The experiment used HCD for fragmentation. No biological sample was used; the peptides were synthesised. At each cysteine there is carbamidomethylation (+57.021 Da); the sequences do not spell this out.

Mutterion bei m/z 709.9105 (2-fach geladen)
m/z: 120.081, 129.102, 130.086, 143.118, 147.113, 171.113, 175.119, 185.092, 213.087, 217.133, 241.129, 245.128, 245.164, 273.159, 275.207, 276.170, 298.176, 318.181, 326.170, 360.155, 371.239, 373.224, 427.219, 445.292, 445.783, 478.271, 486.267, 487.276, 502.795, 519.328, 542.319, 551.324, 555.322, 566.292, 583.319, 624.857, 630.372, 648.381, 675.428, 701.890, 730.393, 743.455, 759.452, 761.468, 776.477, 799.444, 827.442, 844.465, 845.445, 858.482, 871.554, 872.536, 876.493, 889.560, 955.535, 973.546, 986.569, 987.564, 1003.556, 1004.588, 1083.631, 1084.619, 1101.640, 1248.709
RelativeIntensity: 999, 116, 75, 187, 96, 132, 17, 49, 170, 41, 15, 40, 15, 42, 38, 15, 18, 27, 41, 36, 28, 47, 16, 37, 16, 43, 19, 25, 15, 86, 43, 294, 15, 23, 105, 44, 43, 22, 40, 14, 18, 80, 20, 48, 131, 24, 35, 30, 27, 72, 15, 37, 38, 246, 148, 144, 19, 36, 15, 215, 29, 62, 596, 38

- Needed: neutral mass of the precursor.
  With 1.00728 as the proton mass, (m/z − 1.00728) × 2 = 1417.806 Da.

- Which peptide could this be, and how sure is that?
  GLFPDITRPFKK
Probability: 0.99

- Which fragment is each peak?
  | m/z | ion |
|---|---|
| 147.113 | y1 |
| 275.207 | y2 |
| 519.328 | y4 |
| 675.428 | y5 |
| 776.477 | y6 |
| 889.560 | y7 |
| 1004.588 | y8 |
| 502.795 | y8(2+) |
| 1101.640 | y9 |
| 551.324 | y9(2+) |
| 1248.709 | y10 |
| 624.857 | y10(2+) |
| 171.113 | b2 |
| 318.181 | b3 |
| 129.102 | y1-18 |
| 130.086 | y1-17 |
| 759.452 | y6-17 |
| 871.554 | y7-18 |
| 872.536 | y7-17 |
| 986.569 | y8-18 |
| 987.564 | y8-17 |
| 1083.631 | y9-18 |
| 1084.619 | y9-17 |
| 542.319 | y9-18(2+) |
| 143.118 | a2 |
| 185.092 | PD-28 internal |
| 213.087 | PD internal |
| 217.133 | FP-28 internal |
| 245.128 | FP internal |
| 276.170 | FK internal |
| 326.170 | PDI internal |
| 360.155 | FPD internal |
| 371.239 | ITR internal |
| 373.224 | PFK internal |
| 427.219 | PDIT internal |
| 486.267 | DITR internal |
| 583.319 | PDITR internal |
| 120.081 | imm. F |

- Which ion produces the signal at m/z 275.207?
  m/z 275.207 is labelled y2, which refers to the last 2 residues (KK), charge 1+.

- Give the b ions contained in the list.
  b2 and b3.

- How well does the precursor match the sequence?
  Against the calculated m/z of 709.9114, the error is -1.2 ppm.

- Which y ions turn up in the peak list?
  y1, y2, y4, y5, y6, y7, y8, y9 and y10.